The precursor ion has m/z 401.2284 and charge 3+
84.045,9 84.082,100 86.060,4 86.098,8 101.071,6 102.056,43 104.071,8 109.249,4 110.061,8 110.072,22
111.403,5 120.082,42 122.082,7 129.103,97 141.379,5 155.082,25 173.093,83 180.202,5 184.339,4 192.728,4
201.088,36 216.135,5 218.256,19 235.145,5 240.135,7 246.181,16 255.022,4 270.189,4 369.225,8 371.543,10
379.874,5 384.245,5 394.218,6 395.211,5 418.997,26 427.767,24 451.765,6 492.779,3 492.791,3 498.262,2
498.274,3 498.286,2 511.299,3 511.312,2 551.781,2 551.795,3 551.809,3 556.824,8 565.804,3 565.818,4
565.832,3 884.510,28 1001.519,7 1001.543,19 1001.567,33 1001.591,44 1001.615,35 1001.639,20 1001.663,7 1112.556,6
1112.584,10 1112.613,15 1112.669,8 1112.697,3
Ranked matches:
1. AEFSKKHQKV (0.99)
Molecular formula: C54H88N16O15; Monoisotopic mass: 1200.6615 Da; Mass error: +1.5 ppm; Share of listed intensity explained: 49%; Cleavages seen: 6 of 9; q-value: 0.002; Protein match: Fanconi anemia group J protein (BRIP1, Q9BX63); Position in protein: 882-891; Residues whose order the peaks leave open: H7-Q8, K9-V10
Peak identities: 84.045 = imm E-18, 84.082 = imm K-17, 101.071 = imm Q, 102.056 = imm E, 110.072 = imm H, 120.082 = imm F, 173.093 = a2, 201.088 = b2, 246.181 = y2, 384.245 = y6(2+), 394.218 = int KHQ, 427.767 = y7(2+), 492.779 = y8-17(2+), 511.299 = y4, 556.824 = y9-18(2+), 565.818 = y9(2+), 1001.591 = y8, 1112.613 = y9-18

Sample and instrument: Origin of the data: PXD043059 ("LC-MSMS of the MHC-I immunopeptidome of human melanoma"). Organism of origin: Homo sapiens. Sample conditions: extract: MHC class I immunoprecipitated peptides. These peptides were analyzed without prior protease digestion. Source instrument: orbitrap.